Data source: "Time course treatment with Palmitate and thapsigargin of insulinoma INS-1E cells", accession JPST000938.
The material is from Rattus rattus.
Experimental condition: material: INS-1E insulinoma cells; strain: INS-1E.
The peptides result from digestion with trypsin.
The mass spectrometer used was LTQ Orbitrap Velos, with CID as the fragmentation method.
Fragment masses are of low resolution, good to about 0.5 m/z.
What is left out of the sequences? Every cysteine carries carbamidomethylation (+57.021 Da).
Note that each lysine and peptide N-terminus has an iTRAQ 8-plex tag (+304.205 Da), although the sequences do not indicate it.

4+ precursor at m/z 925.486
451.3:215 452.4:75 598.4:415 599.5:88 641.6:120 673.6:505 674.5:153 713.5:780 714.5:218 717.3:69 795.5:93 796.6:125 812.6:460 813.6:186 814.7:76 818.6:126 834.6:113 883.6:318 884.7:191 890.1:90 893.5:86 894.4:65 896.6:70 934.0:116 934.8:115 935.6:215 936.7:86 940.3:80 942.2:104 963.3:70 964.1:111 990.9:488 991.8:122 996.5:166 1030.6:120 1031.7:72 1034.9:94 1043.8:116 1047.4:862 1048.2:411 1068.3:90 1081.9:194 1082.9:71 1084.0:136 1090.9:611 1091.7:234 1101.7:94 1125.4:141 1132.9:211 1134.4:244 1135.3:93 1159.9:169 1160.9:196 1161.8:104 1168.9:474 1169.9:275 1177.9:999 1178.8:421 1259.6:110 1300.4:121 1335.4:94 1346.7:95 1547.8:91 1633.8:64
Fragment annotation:
451.3  y1
598.4  y2
713.5  y3
812.6  y4
883.6  y5
1030.6  y6
1101.7  y7
673.6  y9^2+
717.3  y10^2+
890.1  y21^3+
834.6  b5
935.6  b6
934.0  b14^2+
990.9  b15^2+
1047.4  b16^2+
1090.9  b17^2+
1134.4  b18^2+
1177.9  b19^2+
1335.4  b22^2+
1081.9  b17-18^2+
1125.4  b18-18^2+
1168.9  b19-18^2+
452.4  y1 M+1
599.5  y2 M+1
714.5  y3 M+1
813.6  y4 M+1
884.7  y5 M+1
936.7  b6 M+1
1031.7  y6 M+1
Interpretation: SEEALTPQVPRPEQIISSSPM[+15.9949]AM[+15.9949]AVDFK - very high, 99%
Chemical formula: C147[13C]14H264N40[15N]2O52S2
Calculated mass: 3697.9157 Da
Intensity explained: 64%
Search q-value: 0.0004
Protein: Nuclear transport factor 2-like export factor 2 (Nxt2, A0A8I5ZTZ1)
Location: 37-64
Observed mass: 3697.915 Da